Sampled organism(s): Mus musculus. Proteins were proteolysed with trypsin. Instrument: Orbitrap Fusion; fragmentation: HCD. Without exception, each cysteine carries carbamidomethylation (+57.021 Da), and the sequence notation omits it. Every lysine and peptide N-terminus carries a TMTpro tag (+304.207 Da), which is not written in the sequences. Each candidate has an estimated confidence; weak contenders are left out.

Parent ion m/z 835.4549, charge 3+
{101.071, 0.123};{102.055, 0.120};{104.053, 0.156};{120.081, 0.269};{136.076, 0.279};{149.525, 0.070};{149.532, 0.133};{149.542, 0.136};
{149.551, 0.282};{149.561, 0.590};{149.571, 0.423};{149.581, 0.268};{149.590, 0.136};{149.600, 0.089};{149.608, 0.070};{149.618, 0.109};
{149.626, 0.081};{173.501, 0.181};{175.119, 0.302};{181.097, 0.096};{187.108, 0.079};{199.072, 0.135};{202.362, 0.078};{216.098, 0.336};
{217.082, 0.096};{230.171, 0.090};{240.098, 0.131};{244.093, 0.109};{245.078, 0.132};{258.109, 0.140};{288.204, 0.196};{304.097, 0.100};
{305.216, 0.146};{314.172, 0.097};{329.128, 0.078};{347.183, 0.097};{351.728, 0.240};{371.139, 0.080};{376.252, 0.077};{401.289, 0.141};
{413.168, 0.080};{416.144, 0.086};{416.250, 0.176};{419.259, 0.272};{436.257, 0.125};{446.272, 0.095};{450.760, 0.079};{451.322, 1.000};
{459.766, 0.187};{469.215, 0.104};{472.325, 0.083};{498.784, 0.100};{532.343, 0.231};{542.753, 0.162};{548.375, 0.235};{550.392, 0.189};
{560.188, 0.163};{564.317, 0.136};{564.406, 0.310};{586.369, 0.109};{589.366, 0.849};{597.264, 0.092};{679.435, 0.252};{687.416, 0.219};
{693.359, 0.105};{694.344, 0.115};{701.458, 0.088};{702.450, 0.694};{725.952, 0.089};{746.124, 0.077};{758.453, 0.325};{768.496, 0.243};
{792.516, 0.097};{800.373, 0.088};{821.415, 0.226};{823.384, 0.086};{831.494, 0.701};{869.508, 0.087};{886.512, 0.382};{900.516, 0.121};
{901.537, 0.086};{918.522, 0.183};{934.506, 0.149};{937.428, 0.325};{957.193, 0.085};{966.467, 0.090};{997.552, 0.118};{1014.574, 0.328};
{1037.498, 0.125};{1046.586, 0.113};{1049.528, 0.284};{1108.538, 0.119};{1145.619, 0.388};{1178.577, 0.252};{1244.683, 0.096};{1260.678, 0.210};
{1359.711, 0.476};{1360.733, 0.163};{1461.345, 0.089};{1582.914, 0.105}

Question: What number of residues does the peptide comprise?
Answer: Residues: 20.

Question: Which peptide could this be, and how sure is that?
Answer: NLGIESQVDVMQQATNAILR
Posterior probability: 99%

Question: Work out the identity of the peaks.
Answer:
101.07,Q immonium
102.06,E immonium
104.05,M immonium
175.12,y_1
288.20,y_2
305.22,intact tag
314.17,internal VDV
401.29,y_3
419.26,b_1
472.33,y_4
498.78,y_9-H2O 2+
532.34,b_2
586.37,y_5
589.37,b_3
687.42,y_6
702.45,b_4
758.45,y_7
831.49,b_5
886.51,y_8
900.52,b_6-H2O
918.52,b_6
997.55,y_9-NH3
1014.57,y_9
1046.59,b_7
1145.62,y_10
1244.68,y_11
1260.68,b_9
1359.71,y_12

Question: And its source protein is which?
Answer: Probable ATP-dependent RNA helicase DDX46 (Ddx46, Q569Z5), residues 864 to 883.